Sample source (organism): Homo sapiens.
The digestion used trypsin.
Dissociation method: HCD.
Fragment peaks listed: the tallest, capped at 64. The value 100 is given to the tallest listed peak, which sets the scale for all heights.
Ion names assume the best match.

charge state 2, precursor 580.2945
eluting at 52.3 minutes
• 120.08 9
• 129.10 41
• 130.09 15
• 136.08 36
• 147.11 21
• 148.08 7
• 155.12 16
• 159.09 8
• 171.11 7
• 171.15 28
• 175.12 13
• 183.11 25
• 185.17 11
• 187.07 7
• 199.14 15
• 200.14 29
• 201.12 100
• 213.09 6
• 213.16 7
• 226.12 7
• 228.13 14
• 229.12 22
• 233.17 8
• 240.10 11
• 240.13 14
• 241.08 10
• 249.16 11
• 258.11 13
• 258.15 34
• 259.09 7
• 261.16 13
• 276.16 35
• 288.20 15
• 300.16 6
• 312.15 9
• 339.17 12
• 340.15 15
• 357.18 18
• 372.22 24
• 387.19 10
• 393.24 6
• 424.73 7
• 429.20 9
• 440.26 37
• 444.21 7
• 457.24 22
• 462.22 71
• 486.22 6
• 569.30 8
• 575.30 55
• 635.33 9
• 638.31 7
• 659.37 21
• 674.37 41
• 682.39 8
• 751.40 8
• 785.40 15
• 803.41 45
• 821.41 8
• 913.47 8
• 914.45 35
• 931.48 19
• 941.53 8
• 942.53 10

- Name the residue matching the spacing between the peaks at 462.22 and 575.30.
  The match is leucine or isoleucine (L/I): gap 113.08, residue mass 113.08.

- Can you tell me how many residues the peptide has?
  Length: 10 residues.

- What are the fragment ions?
    147.11 y1
  276.16 y2
  462.22 y4
  575.30 y5
  674.37 y6
  803.41 y7
  931.48 y8
  229.12 b2
  357.18 b3
  486.22 b4
  129.10 y1-H2O
  130.09 y1-NH3
  258.15 y2-H2O
  387.19 y3-H2O
  444.21 y4-H2O
  785.40 y7-H2O
  913.47 y8-H2O
  914.45 y8-NH3
  457.24 y8-H2O(2+)
  339.17 b3-H2O
  340.15 b3-NH3
  201.12 a2
  171.11 int LG
  185.17 int VL-CO
  187.07 int GE
  213.16 int VL
  240.10 int QE-H2O
  241.08 int EE-H2O
  258.11 int QE
  259.09 int EE
  300.16 int LGE
  429.20 int LGEE

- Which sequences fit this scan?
  N(+0.98)LQEVLGEEK
Confidence: near certain, 99%